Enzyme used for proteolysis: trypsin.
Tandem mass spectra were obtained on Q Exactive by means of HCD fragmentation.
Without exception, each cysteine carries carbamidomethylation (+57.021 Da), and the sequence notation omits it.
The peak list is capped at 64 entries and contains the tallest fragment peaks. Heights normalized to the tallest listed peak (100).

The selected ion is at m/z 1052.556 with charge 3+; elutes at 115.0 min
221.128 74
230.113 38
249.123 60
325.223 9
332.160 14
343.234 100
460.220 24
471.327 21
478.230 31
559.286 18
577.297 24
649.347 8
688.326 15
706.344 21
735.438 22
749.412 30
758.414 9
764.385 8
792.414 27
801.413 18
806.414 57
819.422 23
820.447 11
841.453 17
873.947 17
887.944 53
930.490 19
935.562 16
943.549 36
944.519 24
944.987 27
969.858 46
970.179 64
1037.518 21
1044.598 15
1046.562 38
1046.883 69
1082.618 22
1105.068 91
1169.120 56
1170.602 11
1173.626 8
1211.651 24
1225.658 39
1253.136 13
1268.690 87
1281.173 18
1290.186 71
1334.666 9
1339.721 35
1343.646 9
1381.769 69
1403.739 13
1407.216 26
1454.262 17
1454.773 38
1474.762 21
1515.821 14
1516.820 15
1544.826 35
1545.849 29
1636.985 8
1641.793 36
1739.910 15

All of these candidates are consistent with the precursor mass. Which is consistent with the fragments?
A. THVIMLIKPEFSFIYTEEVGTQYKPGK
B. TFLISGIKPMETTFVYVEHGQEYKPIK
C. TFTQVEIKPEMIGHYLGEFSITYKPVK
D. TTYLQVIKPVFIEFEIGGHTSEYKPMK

C. Ion matches (b and y): 0 for A, 2 for B, 28 for C and 4 for D.

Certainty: 0.99
Peak assignments: 343.234 = y3 | 471.327 = y4 | 735.438 = y6 | 935.562 = y8 | 1082.618 = y9 | 1211.651 = y10 | 1268.690 = y11 | 1381.769 = y12 | 1544.826 = y13 | 841.453 = y14^2+ | 1105.068 = y19^2+ | 1169.120 = y20^2+ | 1225.658 = y21^2+ | 1290.186 = y22^2+ | 1339.721 = y23^2+ | 1403.739 = y24^2+ | 1454.262 = y25^2+ | 249.123 = b2 | 478.230 = b4 | 577.297 = b5 | 706.344 = b6 | 819.422 = b7 | 1173.626 = b10 | 1474.762 = b13 | 806.414 = b14^2+ | 887.944 = b15^2+ | 1037.518 = b18^2+ | 1407.216 = b24^2+ | 325.223 = y3-H2O | 1281.173 = y22-H2O^2+ | 332.160 = b3-H2O | 460.220 = b4-H2O | 559.286 = b5-H2O | 688.326 = b6-H2O | 801.413 = b7-H2O | 930.490 = b8-NH3 | 1253.136 = b22-NH3^2+ | 1334.666 = b23-NH3^2+ | 221.128 = a2 | 1046.562 = precursor-H2O^3+ | 1046.883 = precursor-NH3^3+ | 230.113 = int TQ | 1454.773 = y25^2+ isotope